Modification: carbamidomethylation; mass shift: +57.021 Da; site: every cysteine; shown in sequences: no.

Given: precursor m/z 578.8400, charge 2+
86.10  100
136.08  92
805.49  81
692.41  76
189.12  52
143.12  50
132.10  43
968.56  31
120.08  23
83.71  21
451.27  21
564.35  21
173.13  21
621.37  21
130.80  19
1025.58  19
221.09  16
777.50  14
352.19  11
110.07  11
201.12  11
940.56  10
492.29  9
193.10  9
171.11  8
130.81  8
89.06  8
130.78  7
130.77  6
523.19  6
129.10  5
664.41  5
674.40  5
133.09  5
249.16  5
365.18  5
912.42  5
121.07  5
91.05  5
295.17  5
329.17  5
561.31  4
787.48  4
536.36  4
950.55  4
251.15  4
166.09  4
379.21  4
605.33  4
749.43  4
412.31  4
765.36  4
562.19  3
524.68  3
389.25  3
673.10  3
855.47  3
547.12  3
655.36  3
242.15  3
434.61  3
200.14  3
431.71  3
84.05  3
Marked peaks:
y1+: 132.10
y2+: 189.12
y3+: 352.19
b2+: 201.12
b4+: 451.27
b5+: 564.35
b6+: 621.37
b7+: 692.41
b8+: 805.49
b9+: 968.56
b10+: 1025.58
y2-H2O+: 171.11
b7-H2O+: 674.40
b8-H2O+: 787.48
b9-H2O+: 950.55
a2+: 173.13
a5+: 536.36
a7+: 664.41
a8+: 777.50
a9+: 940.56
int(YG-CO): 193.10
int(YG): 221.09
int(LGA): 242.15
int(LH): 251.15
int(HLGA): 379.21
immonium L/I: 86.10
immonium H: 110.07
immonium Y: 136.08
Leading candidate: SLLHLGALYGI
Confidence in the match: confident
Alternative assignments: n/a
Modifications: none
Molecular formula: C55H89N13O14
Calculated mass: 1155.6652 Da
Precursor mass error: +0.2 ppm
Explained intensity: 73%
Bond coverage: 8 of 10
From protein: Stearoyl-CoA desaturase (SCD, O00767)
Location: 80-90

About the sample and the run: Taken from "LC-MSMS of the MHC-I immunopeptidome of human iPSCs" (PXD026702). Species: Homo sapiens. Sample conditions: strain: Fibro-iPSC; material: cells; treatment: interferon gamma; dose: 40 ng/mL; time: 72 hours; extract: MHC class I immunoprecipitation (W6/32). Data were acquired on peptides that had not been treated with a protease. Source instrument: Q Exactive HF.